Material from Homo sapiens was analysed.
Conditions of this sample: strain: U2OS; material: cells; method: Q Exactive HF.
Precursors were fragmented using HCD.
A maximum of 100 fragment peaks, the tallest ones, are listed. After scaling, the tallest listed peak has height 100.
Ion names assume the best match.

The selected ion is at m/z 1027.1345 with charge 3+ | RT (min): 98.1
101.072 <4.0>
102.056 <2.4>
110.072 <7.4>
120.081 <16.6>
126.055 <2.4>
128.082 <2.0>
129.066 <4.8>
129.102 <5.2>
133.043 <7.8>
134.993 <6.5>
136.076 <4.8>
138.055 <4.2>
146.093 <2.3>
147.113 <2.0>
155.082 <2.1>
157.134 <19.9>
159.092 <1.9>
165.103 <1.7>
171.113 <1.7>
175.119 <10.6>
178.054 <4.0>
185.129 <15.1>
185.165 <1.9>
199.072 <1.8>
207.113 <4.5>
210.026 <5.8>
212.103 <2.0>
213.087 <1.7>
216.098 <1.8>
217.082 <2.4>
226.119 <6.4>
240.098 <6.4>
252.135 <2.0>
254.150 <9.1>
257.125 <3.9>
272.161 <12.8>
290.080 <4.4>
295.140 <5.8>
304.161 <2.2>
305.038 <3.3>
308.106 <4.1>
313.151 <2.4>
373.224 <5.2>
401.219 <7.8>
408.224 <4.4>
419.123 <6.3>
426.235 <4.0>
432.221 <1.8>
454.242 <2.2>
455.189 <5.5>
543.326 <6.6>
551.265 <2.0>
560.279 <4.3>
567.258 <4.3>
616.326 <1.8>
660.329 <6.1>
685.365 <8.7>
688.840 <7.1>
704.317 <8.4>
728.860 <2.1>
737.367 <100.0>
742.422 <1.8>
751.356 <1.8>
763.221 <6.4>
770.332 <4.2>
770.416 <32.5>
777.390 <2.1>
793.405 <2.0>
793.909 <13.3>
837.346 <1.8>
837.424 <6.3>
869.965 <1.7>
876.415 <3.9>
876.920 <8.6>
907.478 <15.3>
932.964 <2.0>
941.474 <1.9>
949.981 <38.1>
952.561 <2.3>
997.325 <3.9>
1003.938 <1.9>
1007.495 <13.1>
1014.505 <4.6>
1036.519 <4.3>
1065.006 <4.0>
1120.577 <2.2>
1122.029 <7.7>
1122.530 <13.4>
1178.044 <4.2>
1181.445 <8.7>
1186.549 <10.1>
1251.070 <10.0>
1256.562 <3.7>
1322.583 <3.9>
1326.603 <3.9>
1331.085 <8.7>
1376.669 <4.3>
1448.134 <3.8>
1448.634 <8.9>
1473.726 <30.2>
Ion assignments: 175.119 y1, 304.161 y2, 432.221 y3, 560.279 y4, 770.416 y6, 907.478 y7, 454.242 y7++, 1036.519 y8, 660.329 y10++, 1376.669 y11, 688.840 y11++, 1473.726 y12, 737.367 y12++, 793.909 y13++, 837.424 y14++, 949.981 y16++, 1007.495 y17++, 1065.006 y18++, 1122.029 y19++, 1186.549 y20++, 1251.070 y21++, 1331.085 y22++, 1448.134 y24++, 185.129 b2, 272.161 b3, 837.346 b7, 1181.445 b10, 728.860 y12-NH3++, 941.474 y16-NH3++, 1178.044 y20-NH3++, 1322.583 y22-NH3++, 254.150 b3-H2O, 401.219 b4-H2O, 157.134 a2, 155.082 int PG, 213.087 int DP, 216.098 int QS, 226.119 int PQ, 252.135 int PGP, 257.125 int QQ, 290.080 int C[Carbamidomethyl]E, 295.140 int PQS-H2O, 308.106 int FC[Carbamidomethyl], 313.151 int PQS, 419.123 int C[Carbamidomethyl]EE, 426.235 int PQSL, 567.258 int PGPWE, 704.317 int PGPWEH, 101.072 Q immonium, 102.056 E immonium, 110.072 H immonium, 120.081 F immonium, 133.043 C(cam) immonium, 159.092 W immonium, 1122.530 y19++ isotope, 1448.634 y24++ isotope
Peptide: ALSFC[Carbamidomethyl]EENDDPQSLPGPWEHPIQQER - secure
PTMs: carbamidomethylation on C5
Error: +1.3 ppm
Matched intensity: 77%
Bonds covered: 21 of 25
Precursor neutral mass: 3078.382 Da